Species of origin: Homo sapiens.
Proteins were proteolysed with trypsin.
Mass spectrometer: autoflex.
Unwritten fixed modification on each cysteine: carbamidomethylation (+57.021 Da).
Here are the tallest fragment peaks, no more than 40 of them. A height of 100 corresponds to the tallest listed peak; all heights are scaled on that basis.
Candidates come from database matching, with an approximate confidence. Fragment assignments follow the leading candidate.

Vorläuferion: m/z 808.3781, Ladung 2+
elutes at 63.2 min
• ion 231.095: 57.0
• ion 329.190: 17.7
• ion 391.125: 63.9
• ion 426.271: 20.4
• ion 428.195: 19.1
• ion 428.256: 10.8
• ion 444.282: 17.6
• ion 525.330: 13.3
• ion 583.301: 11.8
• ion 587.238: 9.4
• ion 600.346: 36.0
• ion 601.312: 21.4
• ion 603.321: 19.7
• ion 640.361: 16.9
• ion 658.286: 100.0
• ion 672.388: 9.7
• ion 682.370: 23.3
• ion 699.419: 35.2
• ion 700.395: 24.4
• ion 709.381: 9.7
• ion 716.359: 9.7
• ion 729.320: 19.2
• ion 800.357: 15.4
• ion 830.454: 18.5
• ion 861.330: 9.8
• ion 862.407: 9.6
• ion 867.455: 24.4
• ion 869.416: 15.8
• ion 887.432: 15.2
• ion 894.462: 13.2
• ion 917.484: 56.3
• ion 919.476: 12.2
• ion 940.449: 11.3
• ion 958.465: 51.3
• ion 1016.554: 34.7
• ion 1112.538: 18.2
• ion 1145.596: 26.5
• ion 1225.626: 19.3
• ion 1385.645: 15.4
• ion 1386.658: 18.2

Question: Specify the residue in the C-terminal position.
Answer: Aspartate, D.

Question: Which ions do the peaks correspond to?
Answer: 231.095: y2 +PD | 391.125: y3 +C | 658.286: y6 +PGL | 729.320: y7 +A | 426.271: b5 | 525.330: b6 +V | 640.361: b7 +D | 887.432: b9 +SC | 958.465: b10 +A | 1112.538: b12 +PG | 1225.626: b13 +L | 1385.645: b14 +C | 709.381: b8-H2O | 869.416: b9-H2O | 940.449: b10-H2O | 428.195: internal-PGLC | 1386.658: b14 iso1

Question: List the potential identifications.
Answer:
* ALGALVDSCAPGLCPD 99%

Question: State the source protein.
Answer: Filamin-A (FLNA, P21333), residues 197 to 212 (other genes whose proteins hold it: 1).

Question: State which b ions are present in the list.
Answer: b5, b6, b7, b9, b10, b12, b13 and b14.

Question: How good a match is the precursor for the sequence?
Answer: Compared with the calculated m/z (808.3764), the error amounts to +2.1 ppm.